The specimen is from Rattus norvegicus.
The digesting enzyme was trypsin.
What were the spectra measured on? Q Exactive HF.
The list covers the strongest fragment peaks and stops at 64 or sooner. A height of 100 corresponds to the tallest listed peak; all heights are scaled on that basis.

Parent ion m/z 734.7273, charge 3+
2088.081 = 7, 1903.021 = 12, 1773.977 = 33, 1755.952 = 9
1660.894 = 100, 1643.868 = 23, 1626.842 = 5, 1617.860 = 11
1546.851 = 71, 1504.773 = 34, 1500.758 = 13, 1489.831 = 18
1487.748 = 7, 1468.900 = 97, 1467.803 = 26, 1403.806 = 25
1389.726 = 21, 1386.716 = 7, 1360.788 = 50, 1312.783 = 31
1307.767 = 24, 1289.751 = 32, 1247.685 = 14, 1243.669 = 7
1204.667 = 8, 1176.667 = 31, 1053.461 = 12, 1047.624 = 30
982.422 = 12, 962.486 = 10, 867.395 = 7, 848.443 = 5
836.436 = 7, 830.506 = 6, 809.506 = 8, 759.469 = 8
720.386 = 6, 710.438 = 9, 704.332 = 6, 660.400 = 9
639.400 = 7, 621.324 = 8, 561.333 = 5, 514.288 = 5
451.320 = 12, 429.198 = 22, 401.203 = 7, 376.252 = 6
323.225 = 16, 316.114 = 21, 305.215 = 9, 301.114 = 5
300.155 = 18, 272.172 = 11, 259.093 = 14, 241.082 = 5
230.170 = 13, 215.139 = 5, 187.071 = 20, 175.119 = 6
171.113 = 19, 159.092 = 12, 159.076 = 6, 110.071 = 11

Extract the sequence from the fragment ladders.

The precursor is at m/z 734.7273, its charge is 3+, and its neutral mass is 2201.160 Da.

y ladder as read from the C-terminus, with water plus a proton (19.018) as the base:
y1 175.119: +156.101 = R
y2 272.172: +97.053 = P
y 1047.624: +775.452 = a stretch of undetermined residues
y 1176.667: +129.043 = E
y 1289.751: +113.084 = L/I
y 1360.788: +71.037 = A
y 1489.831: +129.043 = E
y 1546.851: +57.020 = G
y 1660.894: +114.043 = N
y 1773.977: +113.083 = L/I
y 1903.021: +129.044 = E
From the final y ion to the full peptide (MH+): 299.15 = tentatively L/I + W, order unknown

Series: b; read from: N-terminus; start: a proton (1.007):
b2 171.113: +170.106 = tentatively A + V, or G + L/I, order unknown
b3 300.155: +129.042 = E
b4 429.198: +129.043 = E

Partial sequence: [170.106 Da]EELNGEALE[775.452 Da]PR. L = Leu or Ile.

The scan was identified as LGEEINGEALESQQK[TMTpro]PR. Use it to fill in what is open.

The gap of 170.106 is LG, calculated 170.106.
The gap of 775.452 is SQQK[TMTpro], calculated 775.451.
Whole peptide: calculated 2201.161 Da, measured 2201.160.

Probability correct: 99%
Labelled peaks:
m/z 159.08: internal GE-CO
m/z 171.11: b(2)
m/z 175.12: y(1)
m/z 187.07: internal GE
m/z 241.08: internal EE-H2O
m/z 259.09: internal EE
m/z 272.17: y(2)
m/z 300.16: b(3)
m/z 301.11: internal NGE
m/z 305.22: intact tag
m/z 316.11: internal GEE
m/z 401.20: a(4)
m/z 429.20: b(4)
m/z 1047.62: y(6)
m/z 1176.67: y(7)
m/z 1289.75: y(8)
m/z 1360.79: y(9)
m/z 1489.83: y(10)
m/z 1546.85: y(11)
m/z 1643.87: y(12)-NH3
m/z 1660.89: y(12)
m/z 1773.98: y(13)
m/z 1903.02: y(14)